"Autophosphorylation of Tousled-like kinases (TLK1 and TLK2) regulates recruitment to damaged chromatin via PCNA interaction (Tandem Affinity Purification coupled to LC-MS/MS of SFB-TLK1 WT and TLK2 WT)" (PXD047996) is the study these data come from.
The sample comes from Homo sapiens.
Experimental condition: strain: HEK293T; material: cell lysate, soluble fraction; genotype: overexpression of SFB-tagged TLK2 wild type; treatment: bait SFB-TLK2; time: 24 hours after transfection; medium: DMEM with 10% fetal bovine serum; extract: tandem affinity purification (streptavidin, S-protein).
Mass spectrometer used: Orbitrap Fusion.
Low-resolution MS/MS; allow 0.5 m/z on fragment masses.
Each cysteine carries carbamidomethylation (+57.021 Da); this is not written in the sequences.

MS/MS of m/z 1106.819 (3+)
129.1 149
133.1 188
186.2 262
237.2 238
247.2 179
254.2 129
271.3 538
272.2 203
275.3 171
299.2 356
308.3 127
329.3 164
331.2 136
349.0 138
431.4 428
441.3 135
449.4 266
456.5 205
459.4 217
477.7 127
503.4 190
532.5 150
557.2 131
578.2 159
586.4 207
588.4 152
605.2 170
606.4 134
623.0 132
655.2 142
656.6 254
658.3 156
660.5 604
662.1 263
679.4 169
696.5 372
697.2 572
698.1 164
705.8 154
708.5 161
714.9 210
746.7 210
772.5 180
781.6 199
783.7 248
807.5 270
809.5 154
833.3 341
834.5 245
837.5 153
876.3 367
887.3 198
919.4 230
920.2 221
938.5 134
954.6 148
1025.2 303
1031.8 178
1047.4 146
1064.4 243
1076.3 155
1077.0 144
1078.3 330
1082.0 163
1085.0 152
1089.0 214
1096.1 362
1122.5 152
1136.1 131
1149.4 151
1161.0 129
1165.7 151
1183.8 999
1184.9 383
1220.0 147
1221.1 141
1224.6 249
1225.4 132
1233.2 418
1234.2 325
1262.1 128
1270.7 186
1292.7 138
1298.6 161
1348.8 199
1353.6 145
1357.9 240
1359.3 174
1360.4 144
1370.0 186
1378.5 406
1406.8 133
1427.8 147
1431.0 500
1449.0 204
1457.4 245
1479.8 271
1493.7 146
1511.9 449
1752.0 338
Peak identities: y2 +QK (275.3); y4 +SS (449.4); y6 +SC (696.5); y6++ (349.0); y9++ +TEH (532.5); y13 (1378.5); y14 +T (1479.8); y17++ +PSS (876.3); y18++ +S (919.4); y23++ (1183.8); y24++ +V (1233.2); y27++ +FTF (1431.0); y30+++ +GLC (1064.4); b2 +GA (129.1); b3 +G (186.2); b4 +L (299.2); b5 +C (459.4); b5-H2O (441.3); b6-H2O (588.4); y6-NH3 or a7 (679.4); y7 or b16++ (833.3)
Hits:
1) GAGLCFTFVSAQQNSPSSTGSGNTEHSCSSQK (confidence 0.99)
Mods: only the fixed ones | Elemental formula: C134H208N42O53S2 | Monoisotopic mass: 3317.4313 Da | Source protein: Serine/threonine-protein kinase tousled-like 2 (TLK2, Q86UE8) | Location: 168-199 | Precursor neutral mass: 3317.435 Da | Residues whose order the peaks leave open: G1-A2, F6-F8, S10-N14, P16-S18, G20-N23, T24-H26, S27-C28, Q31-K32